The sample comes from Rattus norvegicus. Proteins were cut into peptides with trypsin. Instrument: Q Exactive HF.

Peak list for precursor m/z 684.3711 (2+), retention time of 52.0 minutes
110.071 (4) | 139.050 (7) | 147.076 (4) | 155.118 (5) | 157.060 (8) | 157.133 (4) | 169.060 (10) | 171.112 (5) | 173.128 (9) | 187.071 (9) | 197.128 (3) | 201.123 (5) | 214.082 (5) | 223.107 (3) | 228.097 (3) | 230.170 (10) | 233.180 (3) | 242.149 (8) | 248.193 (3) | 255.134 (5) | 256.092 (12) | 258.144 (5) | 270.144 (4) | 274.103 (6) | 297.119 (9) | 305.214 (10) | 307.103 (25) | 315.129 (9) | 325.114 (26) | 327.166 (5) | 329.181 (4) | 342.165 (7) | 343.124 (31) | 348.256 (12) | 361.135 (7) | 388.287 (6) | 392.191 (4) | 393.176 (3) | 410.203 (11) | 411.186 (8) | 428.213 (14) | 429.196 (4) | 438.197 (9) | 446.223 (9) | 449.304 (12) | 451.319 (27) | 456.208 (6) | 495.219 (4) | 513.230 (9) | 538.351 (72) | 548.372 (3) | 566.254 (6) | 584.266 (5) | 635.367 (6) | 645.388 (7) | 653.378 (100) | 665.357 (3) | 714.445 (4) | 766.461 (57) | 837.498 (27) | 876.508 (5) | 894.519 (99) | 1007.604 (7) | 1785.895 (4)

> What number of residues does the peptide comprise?
11 residues in total.

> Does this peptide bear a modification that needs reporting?
Yes, a TMTpro tag on K11.

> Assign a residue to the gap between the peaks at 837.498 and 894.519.
The residue mass of glycine (G) is 57.021, which matches the gap of 57.021.

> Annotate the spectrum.
y1+ 451.319
y2+ 538.351
y3+ 653.378
y4+ 766.461
y5+ 837.498
y6+ 894.519
y7+ 1007.604
b2+ 187.071
b3+ 274.103
b4+ 361.135
y3-H2O+ 635.367
y6-H2O+ 876.508
b2-H2O+ 169.060
b3-H2O+ 256.092
b4-H2O+ 343.124
b5-H2O+ 456.208
b6-H2O+ 513.230
b7-H2O+ 584.266
internal IG 171.112
internal SI-CO 173.128
internal SI 201.123
internal IGA 242.149
internal SIG 258.144
internal SIGA 329.181
tag ion 305.214

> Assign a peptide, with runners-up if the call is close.
EGSSIGAIDSK(tmtpro)
Confidence: 99%

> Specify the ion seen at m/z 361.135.
The peak at m/z 361.135 comes from b4+, that is, the first 4 residues (EGSS), charge 1+.

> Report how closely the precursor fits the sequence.
Theoretical m/z = 684.3705, thus error = +0.9 ppm.

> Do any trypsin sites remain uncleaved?
None present.